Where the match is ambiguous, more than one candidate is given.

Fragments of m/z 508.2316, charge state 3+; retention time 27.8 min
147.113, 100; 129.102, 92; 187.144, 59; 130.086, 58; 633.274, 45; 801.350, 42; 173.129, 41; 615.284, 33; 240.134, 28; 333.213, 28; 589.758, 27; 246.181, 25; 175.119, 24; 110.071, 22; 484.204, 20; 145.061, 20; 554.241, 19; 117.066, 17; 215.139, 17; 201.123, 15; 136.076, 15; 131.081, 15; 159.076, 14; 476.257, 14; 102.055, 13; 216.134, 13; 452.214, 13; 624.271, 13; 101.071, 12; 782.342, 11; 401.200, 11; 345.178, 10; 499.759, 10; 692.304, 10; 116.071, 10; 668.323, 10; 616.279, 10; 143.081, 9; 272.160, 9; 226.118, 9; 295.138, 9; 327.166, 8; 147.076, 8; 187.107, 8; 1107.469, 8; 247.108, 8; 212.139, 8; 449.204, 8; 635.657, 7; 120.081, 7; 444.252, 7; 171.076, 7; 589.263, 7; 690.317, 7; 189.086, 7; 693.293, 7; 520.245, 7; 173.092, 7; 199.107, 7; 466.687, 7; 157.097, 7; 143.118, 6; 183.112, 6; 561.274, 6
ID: GSLSAGDKDHAC[+47.9847]SVK
Reliability: 0.90
Modifications: trioxidation on C12; Formula: C59H99N19O26S; Monoisotopic mass: 1521.6729 Da; Mass error: +0.0 ppm; Explained intensity: 59%; Bonds covered: 9 of 14; Measured neutral mass: 1521.673 Da; Stretches of unproven order: G1-S2, G6-D9, H10-A11
Assignments: imm. H = 110.071, a2 = 117.066, y1-H2O = 129.102, y1-NH3 = 130.086, int SA-CO = 131.081, b2 = 145.061, y1 = 147.113, int SA = 159.076, int SL-CO = 173.129, int SL-H2O = 183.112, int SV = 187.107, int SL = 201.123, b3-H2O = 240.134, y2 = 246.181, int LSA = 272.160, b4-H2O = 327.166, y3 = 333.213, b4 = 345.178, y4 = 484.204, b11^2+ = 520.245, y10^2+ = 554.241, y11^2+ = 589.758, y12-H2O^2+ = 624.271, y12^2+ = 633.274, y6 = 692.304, y10 = 1107.469

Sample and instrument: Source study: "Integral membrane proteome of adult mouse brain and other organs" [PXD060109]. Derived from Mus musculus. Sample details: genotype: wild type; material: lung; extract: integral membrane fraction (carbonate-extracted); time: adult. Digestion protease: trypsin.